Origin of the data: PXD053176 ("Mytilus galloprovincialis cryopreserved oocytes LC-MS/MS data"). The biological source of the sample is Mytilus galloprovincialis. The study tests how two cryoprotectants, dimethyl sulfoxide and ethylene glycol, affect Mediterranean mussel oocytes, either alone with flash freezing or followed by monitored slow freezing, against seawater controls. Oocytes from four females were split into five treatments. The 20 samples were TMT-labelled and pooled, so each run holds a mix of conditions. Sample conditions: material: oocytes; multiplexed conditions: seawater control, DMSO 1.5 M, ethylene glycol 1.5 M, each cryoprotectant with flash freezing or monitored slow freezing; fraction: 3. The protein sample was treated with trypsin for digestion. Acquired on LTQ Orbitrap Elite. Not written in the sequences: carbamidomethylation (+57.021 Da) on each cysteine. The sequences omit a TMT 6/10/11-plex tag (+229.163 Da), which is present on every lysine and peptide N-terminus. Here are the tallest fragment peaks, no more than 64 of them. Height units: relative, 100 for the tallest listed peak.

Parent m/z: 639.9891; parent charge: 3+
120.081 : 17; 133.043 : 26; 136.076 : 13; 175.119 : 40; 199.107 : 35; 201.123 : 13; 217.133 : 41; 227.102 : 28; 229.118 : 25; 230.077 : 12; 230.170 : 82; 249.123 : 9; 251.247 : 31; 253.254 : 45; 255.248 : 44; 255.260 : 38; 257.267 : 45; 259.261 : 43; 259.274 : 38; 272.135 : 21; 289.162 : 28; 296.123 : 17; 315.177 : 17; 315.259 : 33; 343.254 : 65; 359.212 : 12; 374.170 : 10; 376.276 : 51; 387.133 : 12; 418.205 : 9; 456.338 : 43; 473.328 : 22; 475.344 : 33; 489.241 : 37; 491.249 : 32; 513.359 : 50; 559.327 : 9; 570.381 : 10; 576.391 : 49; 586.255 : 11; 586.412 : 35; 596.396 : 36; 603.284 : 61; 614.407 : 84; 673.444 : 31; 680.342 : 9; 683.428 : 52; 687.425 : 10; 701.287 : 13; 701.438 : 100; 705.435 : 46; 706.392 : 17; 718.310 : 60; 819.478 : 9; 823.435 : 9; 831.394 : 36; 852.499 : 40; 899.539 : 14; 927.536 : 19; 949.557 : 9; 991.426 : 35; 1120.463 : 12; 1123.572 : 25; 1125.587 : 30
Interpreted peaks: 175.119 is y_1, 289.162 is y_2, 418.205 is y_3, 489.241 is y_4, 603.284 is y_5, 718.310 is y_6, 831.394 is y_7, 991.426 is y_8, 1120.463 is y_9, 343.254 is b_1, 456.338 is b_2, 513.359 is b_3, 614.407 is b_4, 701.438 is b_5, 927.536 is b_7, 272.135 is y_2-NH3, 586.255 is y_5-NH3, 701.287 is y_6-NH3, 596.396 is b_4-H2O, 683.428 is b_5-H2O, 315.259 is a_1, 586.412 is a_4, 673.444 is a_5, 899.539 is a_7, 199.107 is PE-CO internal, 201.123 is ID-CO internal, 227.102 is PE internal, 229.118 is ID internal, 230.077 is DN internal, 387.133 is PEC internal, 133.043 is immonium C(cam), 230.170 is intact tag
Leading candidate: ILGTSPECIDNAENR, 99%
Modified residues: only the fixed ones
Calculated monoisotopic mass: 1916.9465 Da
Precursor error: -0.5 ppm
Share of listed intensity explained: 58%
Source protein: Multifunctional protein CAD (MGAL_10B027327, A0A8B6FPV1)
Observed mass: 1916.945 Da
Residues the ladder does not order: none
Likely interfering peptide: EVTFLEASR (2+, m/z 640.86): 559.327 is b_3, 706.392 is b_4, 819.478 is b_5, 823.435 is y_7